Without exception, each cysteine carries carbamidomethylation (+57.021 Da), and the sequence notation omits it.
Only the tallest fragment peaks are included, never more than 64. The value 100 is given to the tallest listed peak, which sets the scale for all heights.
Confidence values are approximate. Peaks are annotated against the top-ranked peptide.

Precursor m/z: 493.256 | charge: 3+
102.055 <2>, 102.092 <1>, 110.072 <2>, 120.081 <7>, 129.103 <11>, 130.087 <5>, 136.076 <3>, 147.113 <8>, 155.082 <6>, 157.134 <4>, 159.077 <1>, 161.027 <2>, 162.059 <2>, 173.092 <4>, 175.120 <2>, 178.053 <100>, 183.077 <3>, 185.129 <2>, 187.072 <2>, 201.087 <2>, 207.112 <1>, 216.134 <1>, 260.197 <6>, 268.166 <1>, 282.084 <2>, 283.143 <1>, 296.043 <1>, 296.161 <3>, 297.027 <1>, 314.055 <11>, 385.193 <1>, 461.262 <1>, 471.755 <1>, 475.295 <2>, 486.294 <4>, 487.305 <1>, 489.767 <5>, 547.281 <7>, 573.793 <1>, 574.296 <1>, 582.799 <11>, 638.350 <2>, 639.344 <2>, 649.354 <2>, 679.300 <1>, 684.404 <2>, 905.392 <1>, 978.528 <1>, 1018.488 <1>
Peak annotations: 147.11: y1, 260.20: y2, 486.29: y4, 649.35: y5, 978.53: y9, 489.77: y9++, 547.28: y10++, 582.80: y11++, 639.34: y12++, 201.09: b2, 129.10: y1-H2O, 130.09: y1-NH3, 573.79: y11-H2O++, 183.08: b2-H2O, 296.16: b3-H2O, 102.06: a1, 173.09: a2, 136.08: imm(Y), 574.30: y11-H2O++ iso1
Candidate: EALADGGSKYPEIK [confident]
Modified residues: none
Bonds covered: 8 of 13
Observed mass: 1476.746 Da
Order taken from the database: E1-A2, G6-K9, P11-E12

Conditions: organism=Ectocarpus siliculosus. The proteins had been digested by trypsin. The spectra come from Q Exactive HF-X, and fragmentation was by HCD.